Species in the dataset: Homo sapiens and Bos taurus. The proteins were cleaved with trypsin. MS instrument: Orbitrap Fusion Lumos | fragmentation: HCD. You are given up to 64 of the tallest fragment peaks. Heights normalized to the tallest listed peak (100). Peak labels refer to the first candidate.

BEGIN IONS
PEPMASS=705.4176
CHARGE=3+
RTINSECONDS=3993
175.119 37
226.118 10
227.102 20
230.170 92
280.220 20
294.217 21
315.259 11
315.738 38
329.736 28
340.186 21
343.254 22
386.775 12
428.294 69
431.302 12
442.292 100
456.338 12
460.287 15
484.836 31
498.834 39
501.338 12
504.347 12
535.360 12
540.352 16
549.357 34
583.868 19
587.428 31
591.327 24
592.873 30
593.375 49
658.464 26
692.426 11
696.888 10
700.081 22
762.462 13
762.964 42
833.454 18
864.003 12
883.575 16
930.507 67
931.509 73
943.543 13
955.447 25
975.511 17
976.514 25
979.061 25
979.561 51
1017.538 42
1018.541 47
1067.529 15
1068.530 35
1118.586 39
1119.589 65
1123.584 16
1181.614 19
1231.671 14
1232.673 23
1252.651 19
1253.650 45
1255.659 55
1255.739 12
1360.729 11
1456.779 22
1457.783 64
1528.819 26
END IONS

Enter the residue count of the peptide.
It contains 15 residues.

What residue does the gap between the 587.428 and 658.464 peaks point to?
Subtraction gives 71.036, which matches the residue mass of alanine (A) (71.037).

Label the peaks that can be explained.
175.12 y1 +R, 460.29 y4 +ALT, 591.33 y5 +M, 833.45 y7 +EL, 930.51 y8 +P, 1017.54 y9 +S, 1118.59 y10 +T, 1231.67 y11 +L, 1456.78 y13 +PQ, 587.43 b1 +(+229.16)-K(+229.16), 294.22 b1(2+), 658.46 b2 +A, 329.74 b2(2+), 883.58 b4 +PQ, 442.29 b4(2+), 498.83 b5(2+) +L, 549.36 b6(2+) +T, 592.87 b7(2+) +S, 762.46 b10(2+) +PEL, 540.35 b6-H2O(2+), 583.87 b7-H2O(2+), 340.19 internal-PEL, 230.17 intact tag, 931.51 y8 M+1, 1018.54 y9 M+1

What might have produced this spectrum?
(+229.16)-K(+229.16)APQLTSPELMALTR
Estimated confidence: very high, 99%

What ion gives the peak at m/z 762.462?
Peak at m/z 762.462, assigned b10(2+): the first 10 residues (KAPQLTSPEL), charge 2+.

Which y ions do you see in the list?
y1, y4, y5, y7, y8, y9, y10, y11 and y13.